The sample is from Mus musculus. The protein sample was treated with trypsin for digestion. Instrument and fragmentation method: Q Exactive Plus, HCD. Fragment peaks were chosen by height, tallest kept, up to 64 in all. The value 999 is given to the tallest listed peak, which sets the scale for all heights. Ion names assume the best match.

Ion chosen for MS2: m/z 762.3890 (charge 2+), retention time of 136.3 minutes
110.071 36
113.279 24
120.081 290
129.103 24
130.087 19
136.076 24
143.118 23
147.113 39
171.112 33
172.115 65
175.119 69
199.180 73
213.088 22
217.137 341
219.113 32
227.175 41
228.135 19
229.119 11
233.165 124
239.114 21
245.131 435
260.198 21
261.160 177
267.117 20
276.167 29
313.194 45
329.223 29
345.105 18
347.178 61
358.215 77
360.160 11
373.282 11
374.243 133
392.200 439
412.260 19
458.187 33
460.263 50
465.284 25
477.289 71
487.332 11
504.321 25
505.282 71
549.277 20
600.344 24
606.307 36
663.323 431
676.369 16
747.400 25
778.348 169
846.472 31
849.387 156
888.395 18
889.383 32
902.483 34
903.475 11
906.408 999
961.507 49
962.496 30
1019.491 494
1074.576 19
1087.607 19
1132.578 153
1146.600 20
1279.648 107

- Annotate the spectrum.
  175.119 -> y1 +R, 276.167 -> y2 +T, 549.277 -> y4 +C[Carbamidomethyl]I, 606.307 -> y5 +G, 663.323 -> y6 +G, 778.348 -> y7 +D, 849.387 -> y8 +A, 906.408 -> y9 +G, 1019.491 -> y10 +L, 1132.578 -> y11 +L, 1279.648 -> y12 +F, 245.131 -> b2 +ML, 392.200 -> b3 +F, 505.282 -> b4 +L, 888.395 -> y9-H2O, 889.383 -> y9-NH3, 217.137 -> a2, 477.289 -> a4, 143.118 -> int. LG-CO, 171.112 -> int. LG, 199.180 -> int. LL-CO, 227.175 -> int. LL, 233.165 -> int. LF-CO, 261.160 -> int. LF, 374.243 -> int. LFL, 120.081 -> imm(F)

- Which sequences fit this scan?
  MLFLLGADGGC[Carbamidomethyl]ITR (high)

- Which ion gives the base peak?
  The identity of the m/z 906.408 peak is y9: the last 9 residues (GADGGCITR), charge 1+.

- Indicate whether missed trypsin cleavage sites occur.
  None were missed.